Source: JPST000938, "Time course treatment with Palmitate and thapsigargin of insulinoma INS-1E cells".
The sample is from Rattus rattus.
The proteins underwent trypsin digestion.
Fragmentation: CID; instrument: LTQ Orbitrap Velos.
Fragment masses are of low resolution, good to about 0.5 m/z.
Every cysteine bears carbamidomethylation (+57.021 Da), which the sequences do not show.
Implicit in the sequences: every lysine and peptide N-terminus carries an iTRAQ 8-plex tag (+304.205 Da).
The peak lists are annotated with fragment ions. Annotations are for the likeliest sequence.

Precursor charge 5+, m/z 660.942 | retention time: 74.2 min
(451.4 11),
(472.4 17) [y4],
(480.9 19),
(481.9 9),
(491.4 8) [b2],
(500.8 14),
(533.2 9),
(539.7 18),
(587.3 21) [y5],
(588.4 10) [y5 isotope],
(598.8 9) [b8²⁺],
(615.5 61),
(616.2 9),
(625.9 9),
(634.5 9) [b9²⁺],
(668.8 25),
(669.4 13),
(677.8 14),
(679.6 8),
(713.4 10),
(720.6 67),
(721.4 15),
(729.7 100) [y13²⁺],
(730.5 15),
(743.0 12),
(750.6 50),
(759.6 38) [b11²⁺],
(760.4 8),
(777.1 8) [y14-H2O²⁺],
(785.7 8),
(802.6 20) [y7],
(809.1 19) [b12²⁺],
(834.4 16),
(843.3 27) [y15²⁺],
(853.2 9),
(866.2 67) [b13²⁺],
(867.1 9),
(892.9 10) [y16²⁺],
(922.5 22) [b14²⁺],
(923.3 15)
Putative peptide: ADHQPLTEASYVNLPTIALCNTDSPLR
Confidence in the match: 0.99
Mods: only the fixed ones | Theoretical neutral mass: 3299.6763 Da | Explained intensity: 46% | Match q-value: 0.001 | Order not shown by the fragments: A1-D2, H3-E8, S10-Y11, P15-C20, N21-T22, S24-R27